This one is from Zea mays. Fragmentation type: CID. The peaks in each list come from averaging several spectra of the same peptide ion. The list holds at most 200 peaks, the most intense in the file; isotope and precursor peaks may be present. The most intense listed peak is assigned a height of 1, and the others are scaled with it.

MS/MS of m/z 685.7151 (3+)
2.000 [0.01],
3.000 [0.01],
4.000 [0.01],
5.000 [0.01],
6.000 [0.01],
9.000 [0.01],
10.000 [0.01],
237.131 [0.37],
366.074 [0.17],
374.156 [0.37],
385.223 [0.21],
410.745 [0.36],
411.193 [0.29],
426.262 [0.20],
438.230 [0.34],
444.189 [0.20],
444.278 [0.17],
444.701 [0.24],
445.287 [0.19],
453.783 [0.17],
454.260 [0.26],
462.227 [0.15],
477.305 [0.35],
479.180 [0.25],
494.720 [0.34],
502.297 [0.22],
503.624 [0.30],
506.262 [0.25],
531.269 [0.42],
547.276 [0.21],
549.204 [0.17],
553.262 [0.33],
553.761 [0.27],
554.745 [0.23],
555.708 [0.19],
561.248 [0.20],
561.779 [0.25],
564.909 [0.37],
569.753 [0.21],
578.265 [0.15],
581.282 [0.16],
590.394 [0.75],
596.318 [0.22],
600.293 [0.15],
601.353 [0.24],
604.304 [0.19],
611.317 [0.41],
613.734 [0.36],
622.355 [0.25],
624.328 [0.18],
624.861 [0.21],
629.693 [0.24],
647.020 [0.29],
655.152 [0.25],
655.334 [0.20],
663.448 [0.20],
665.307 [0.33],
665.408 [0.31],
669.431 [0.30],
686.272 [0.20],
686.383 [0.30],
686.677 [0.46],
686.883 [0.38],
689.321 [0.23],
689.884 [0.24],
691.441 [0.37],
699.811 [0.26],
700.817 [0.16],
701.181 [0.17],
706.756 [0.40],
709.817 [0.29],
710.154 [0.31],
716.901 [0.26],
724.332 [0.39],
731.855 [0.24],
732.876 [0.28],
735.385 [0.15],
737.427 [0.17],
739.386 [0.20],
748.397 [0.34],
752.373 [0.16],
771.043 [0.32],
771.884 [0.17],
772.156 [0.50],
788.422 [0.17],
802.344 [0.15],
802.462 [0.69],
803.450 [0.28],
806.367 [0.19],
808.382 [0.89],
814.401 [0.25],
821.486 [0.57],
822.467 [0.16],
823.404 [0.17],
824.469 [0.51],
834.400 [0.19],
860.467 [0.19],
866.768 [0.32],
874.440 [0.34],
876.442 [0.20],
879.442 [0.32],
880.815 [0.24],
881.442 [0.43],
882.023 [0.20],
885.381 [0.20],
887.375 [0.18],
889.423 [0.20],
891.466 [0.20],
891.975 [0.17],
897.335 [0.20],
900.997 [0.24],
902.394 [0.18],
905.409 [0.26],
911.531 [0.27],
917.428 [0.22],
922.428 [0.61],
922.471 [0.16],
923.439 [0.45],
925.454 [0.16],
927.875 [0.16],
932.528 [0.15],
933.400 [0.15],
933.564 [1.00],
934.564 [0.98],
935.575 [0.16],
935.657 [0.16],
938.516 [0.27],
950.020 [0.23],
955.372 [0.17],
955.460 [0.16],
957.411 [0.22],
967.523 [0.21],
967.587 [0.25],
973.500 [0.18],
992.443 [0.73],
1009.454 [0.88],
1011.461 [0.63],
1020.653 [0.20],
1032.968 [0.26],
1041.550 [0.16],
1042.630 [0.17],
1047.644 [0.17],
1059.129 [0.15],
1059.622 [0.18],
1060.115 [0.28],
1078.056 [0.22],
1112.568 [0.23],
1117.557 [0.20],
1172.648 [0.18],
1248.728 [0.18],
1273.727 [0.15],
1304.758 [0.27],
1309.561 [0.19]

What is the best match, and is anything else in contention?
IIHLLTEILSNGFC[Carbamidomethyl]PSLK
How sure: firm

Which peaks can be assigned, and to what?
410.75 [b7^2]; 426.26 [y4-H2O]; 444.28 [y4]; 477.31 [b4]; 553.26 [y10-NH3^2]; 553.76 [y10-NH3^2 13C]; 561.78 [y10^2]; 590.39 [b5]; 604.30 [y5]; 663.45 [a6]; 691.44 [b6]; 802.46 [b7-H2O]; 808.38 [y7]; 905.41 [y8-NH3]; 922.43 [y8]; 923.44 [y8 13C]; 933.56 [b8]; 934.56 [b8 13C]; 935.58 [b8 13C2]; 992.44 [y9-NH3]; 1009.45 [y9]; 1304.76 [b12]

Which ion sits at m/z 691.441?
Ion: b6. m/z: 691.441. Corresponds to the first 6 residues (IIHLLT), charge 1+.

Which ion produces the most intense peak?
It is b8 at m/z 933.564: the first 8 residues (IIHLLTEI), charge 1+.

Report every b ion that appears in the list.
b4, b5, b6, b7, b8 and b12.